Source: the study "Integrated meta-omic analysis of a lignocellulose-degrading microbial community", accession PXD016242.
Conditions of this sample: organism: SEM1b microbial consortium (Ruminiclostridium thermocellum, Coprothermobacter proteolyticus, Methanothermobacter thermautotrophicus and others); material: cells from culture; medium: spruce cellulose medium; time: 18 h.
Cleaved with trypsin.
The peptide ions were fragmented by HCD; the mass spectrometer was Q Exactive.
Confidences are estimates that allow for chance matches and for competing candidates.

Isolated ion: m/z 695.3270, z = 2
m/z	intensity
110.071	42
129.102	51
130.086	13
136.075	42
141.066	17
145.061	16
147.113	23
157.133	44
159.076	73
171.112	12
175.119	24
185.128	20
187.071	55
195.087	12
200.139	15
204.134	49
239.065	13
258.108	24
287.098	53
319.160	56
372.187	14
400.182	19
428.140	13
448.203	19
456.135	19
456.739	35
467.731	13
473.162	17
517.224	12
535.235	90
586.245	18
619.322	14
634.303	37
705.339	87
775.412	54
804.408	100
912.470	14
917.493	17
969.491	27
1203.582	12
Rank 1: ADAYGHGVMEIAR
Estimated confidence: highly likely
Other contenders: nothing close
Mods: none; Chemical formula: C59H92N18O19S; Mass error: -8.1 ppm; Intensity explained: 32%; Bonds covered: 7 of 12; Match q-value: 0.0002; From protein: Alanine racemase (Cthe_2697, A3DIW7); Residues: 42-54; Precursor neutral mass: 1388.639 Da; Stretches of unproven order: A1-D2, G7-V8, M9-A12
Ion assignments:
m/z 175.119: y1
m/z 619.322: y5
m/z 775.412: y7
m/z 912.470: y8
m/z 456.739: y8++
m/z 969.491: y9
m/z 1203.582: y11
m/z 187.071: b2
m/z 258.108: b3
m/z 159.076: a2
m/z 110.071: imm. H
m/z 136.075: imm. Y